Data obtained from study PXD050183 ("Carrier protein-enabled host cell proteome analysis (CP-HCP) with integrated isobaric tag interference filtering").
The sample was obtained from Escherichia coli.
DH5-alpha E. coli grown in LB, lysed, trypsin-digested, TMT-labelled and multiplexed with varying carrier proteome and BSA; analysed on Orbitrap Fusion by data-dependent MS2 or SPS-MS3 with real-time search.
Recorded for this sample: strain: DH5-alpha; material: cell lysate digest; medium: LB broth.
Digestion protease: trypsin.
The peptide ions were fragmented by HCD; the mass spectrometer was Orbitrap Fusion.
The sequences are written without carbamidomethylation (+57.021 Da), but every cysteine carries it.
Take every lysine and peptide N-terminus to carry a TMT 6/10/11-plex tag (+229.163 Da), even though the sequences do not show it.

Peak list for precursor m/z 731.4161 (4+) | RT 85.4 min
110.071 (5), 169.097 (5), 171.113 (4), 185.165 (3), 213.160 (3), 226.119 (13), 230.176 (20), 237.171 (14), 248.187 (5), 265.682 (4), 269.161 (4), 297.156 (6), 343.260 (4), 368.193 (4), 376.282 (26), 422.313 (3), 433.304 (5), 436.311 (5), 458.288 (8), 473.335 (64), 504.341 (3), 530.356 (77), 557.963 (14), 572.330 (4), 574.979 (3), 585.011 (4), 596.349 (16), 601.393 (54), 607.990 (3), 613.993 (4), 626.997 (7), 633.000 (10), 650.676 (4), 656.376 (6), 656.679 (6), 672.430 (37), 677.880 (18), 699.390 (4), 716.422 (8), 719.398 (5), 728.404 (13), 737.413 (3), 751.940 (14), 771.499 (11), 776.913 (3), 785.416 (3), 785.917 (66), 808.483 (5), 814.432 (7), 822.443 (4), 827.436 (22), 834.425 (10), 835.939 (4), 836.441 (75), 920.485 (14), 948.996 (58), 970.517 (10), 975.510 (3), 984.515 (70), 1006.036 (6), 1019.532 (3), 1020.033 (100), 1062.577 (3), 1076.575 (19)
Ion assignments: 376.282 is y1, 473.335 is y2, 237.171 is y2^2, 530.356 is y3, 265.682 is y3^2, 601.393 is y4, 672.430 is y5, 771.499 is y6, 343.260 is b1, 458.288 is b2, 572.330 is b3, 719.398 is b4, 834.425 is b5, 596.349 is b6^2, 677.880 is b7^2, 728.404 is b8^2, 785.917 is b9^2, 836.441 is b10^2, 920.485 is b12^2, 948.996 is b13^2, 984.515 is b14^2, 1020.033 is b15^2, 1076.575 is b16^2, 776.913 is b9-H2O^2, 827.436 is b10-H2O^2, 975.510 is b14-H2O^2, 169.097 is int. PA, 171.113 is int. VA, 185.165 is int. LV-CO, 213.160 is int. LV, 226.119 is int. PAG, 297.156 is int. PAGA, 737.413 is int. DKYT
Peptide matches:
1. IDNFDKYTDTPAGAALVAAGPK - firm, 99%
Elemental formula: C124[13C]12H215N28[15N]3O39; Calculated monoisotopic mass: 2921.6107 Da; Matched intensity: 82%; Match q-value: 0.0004; Protein's organism: Escherichia coli; Neutral mass: 2921.635 Da; Cleavage: one end was not made by the enzyme; Order not shown by the fragments: P11-A12